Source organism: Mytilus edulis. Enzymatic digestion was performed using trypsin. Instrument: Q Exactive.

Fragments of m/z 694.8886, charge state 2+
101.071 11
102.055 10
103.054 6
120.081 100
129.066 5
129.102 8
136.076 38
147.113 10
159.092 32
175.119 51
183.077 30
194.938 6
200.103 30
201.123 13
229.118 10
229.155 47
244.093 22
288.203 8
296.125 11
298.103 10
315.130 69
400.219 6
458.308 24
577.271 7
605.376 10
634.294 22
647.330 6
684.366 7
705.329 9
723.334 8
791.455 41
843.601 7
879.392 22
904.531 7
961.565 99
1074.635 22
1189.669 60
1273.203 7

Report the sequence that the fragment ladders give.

The precursor is at m/z 694.8886, its charge is 2+, and its neutral mass is 1387.763 Da.

Here is the y series, read from the C-terminus and starting from water plus a proton (19.018):
y1 175.119: +156.101 = R
y2 288.203: +113.084 = L/I
y4 458.308: +170.105 = perhaps A + V, or G + L/I (order unknown)
y5 605.376: +147.068 = F
y6 791.455: +186.079 = W
y7 904.531: +113.076 = L/I
y8 961.565: +57.034 = G
y9 1074.635: +113.070 = L/I
y10 1189.669: +115.034 = D
Mass difference, last y ion to MH+: 199.10 = perhaps A + Q (order unknown)

b ions in order from the N-terminus, measured from a proton (1.007):
b2 200.103: +199.096 = perhaps A + Q (order unknown)
b3 315.130: +115.027 = D

Partial sequence: {199.096}DLGLWF{170.105}LR. Each L may be isoleucine.

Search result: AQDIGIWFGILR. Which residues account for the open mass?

AQ weighs 199.096, for the gap of 199.096.
GI weighs 170.106, for the gap of 170.105.
The whole peptide comes to 1387.761 Da, against 1387.763 measured.

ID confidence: 0.99
Assigned peaks:
ion	m/z
imm Q	101.07
imm F	120.08
imm W	159.09
y1	175.12
b2-17	183.08
b2	200.10
internal-DI-28	201.12
internal-DI	229.12
internal-QD	244.09
y2	288.20
b3-17	298.10
b3	315.13
y4	458.31
y5	605.38
y6	791.46
y7	904.53
y8	961.57
y9	1074.64
y10	1189.67